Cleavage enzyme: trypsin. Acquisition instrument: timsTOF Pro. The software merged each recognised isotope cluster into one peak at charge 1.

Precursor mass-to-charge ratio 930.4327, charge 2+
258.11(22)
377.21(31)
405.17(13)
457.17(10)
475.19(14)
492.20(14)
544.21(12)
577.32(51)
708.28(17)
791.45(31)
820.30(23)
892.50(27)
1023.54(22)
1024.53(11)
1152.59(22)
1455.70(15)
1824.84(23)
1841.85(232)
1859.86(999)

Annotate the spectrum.
y3 +ETK (377.21); y5 +SL (577.32); y6 +K(+86.04) (791.45); y7 +T (892.50); y8 +M (1023.54); y9 +E (1152.59); y12 +SSE (1455.70); b2 +QE (258.11); b3 +F (405.17); b4 +S (492.20); b6 +SE (708.28); b4-NH3 (475.19); b7-NH3 (820.30); precursor (1859.86)

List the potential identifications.
QEFSSEEMTK(+86.04)SLETK, 90%

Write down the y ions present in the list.
y3, y5, y6, y7, y8, y9 and y12.

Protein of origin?
Vascular cell adhesion protein 1 (Vcam1, P29533), residues 162 to 176; the same sequence is also encoded elsewhere (other genes: 1).

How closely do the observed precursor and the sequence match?
From the calculated m/z, 930.4326, an error of +0.1 ppm follows.

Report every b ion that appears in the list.
b2, b3, b4 and b6.